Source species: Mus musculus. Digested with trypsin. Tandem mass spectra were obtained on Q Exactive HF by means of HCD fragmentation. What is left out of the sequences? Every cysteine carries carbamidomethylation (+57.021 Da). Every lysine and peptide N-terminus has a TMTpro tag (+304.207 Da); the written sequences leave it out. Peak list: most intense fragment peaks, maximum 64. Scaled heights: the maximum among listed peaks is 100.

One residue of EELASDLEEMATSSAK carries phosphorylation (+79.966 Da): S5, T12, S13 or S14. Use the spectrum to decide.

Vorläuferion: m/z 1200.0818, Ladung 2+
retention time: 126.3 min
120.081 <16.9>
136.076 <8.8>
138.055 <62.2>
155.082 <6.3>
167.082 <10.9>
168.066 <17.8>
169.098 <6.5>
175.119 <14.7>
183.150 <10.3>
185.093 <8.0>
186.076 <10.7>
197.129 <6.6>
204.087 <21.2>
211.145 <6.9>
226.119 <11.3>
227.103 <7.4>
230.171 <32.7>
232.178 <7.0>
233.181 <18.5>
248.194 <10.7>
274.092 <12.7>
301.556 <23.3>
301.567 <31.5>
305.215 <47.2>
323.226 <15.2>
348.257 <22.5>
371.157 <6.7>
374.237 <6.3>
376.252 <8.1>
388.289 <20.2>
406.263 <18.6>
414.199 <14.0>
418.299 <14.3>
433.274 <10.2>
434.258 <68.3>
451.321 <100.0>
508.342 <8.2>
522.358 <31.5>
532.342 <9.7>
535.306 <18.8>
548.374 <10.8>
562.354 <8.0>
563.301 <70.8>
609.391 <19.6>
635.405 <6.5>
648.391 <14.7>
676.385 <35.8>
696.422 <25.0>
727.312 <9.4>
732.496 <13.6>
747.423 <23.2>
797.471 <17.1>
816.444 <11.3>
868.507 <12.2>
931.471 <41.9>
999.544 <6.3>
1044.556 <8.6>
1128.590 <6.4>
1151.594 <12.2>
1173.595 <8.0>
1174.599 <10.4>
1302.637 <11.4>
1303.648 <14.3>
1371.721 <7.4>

Fits S5, not T12: y5 at 797.471, y6 at 868.507 and y8 at 1128.590. y4 at 696.422, y5 at 797.471 and y6 at 868.507 will fit S5 but will not fit S13. With the modification on S5 there is a fit to y3 at 609.391, y4 at 696.422 and y5 at 797.471; with it on S14 there is not. So it is S5: EELAS[Phospho]DLEEMATSSAK.

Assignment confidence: 99%
Ion assignments: 305.215 is cleaved tag, 406.263 is a1, 434.258 is b1, 451.321 is y1, 522.358 is y2, 535.306 is a2, 563.301 is b2, 609.391 is y3, 648.391 is a3, 676.385 is b3, 696.422 is y4, 747.423 is b4, 797.471 is y5, 816.444 is b5-H3PO4, 868.507 is y6, 931.471 is b6-H3PO4, 999.544 is y7, 1044.556 is b7-H3PO4, 1128.590 is y8, 1173.595 is b8-H3PO4, 1174.599 is b8-H3PO4 13C, 1302.637 is b9-H3PO4, 1303.648 is b9-H3PO4 13C